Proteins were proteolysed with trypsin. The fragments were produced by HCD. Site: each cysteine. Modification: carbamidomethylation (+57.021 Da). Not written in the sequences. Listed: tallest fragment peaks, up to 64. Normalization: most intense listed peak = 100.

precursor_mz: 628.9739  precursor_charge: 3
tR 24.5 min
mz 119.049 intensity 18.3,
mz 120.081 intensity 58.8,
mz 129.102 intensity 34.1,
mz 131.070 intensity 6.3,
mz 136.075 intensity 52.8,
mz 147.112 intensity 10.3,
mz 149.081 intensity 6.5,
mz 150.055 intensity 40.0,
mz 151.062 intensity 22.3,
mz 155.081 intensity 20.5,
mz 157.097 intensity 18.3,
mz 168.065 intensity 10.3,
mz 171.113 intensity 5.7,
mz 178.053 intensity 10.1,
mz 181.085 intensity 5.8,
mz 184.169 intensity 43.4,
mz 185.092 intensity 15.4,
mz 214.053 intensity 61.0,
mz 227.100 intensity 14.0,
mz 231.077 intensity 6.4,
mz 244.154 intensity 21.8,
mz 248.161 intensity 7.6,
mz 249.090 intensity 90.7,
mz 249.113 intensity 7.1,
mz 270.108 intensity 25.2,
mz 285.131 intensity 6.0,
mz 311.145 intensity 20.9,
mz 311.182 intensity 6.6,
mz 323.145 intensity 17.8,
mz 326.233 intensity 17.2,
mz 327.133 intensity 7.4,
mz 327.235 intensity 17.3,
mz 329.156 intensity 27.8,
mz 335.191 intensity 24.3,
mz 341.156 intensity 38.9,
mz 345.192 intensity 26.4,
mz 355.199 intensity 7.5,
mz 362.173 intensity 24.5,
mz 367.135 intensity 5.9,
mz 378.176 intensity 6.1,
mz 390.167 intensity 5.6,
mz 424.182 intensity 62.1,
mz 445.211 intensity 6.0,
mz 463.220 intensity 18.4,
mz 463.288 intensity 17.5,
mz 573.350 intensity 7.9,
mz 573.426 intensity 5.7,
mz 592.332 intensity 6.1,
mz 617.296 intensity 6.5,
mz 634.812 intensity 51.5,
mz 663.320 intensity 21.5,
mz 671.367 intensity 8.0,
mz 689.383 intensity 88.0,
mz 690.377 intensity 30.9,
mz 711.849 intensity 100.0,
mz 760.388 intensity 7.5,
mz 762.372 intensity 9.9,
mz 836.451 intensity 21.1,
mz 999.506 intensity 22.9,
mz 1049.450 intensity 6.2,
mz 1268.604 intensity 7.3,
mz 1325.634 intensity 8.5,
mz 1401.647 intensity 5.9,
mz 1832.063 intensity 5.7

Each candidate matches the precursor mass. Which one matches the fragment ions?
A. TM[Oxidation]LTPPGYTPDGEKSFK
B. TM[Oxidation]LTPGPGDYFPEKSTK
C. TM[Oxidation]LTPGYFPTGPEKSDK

B

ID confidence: 0.99
Labelled peaks: imm F (120.081), y1-18 (129.102), imm Y (136.075), y1 (147.112), int(PG) (155.081), b2-64 (185.092), int(PE) (227.100), b2-18 (231.077), y2 (248.161), b2 (249.090), int(PGD) (270.108), y3 (335.191), y6(2+) (345.192), int(PEK) (355.199), b3 (362.173), int(PGPGD) (424.182), b4-18 (445.211), b4 (463.220), y4 (463.288), y5 (592.332), b6 (617.296), y11(2+) (634.812), y12(2+) (663.320), y6-18 (671.367), y6 (689.383), y13(2+) (711.849), y14(2+) (762.372), y7 (836.451), y8 (999.506), b10 (1049.450), y11 (1268.604), y12 (1325.634)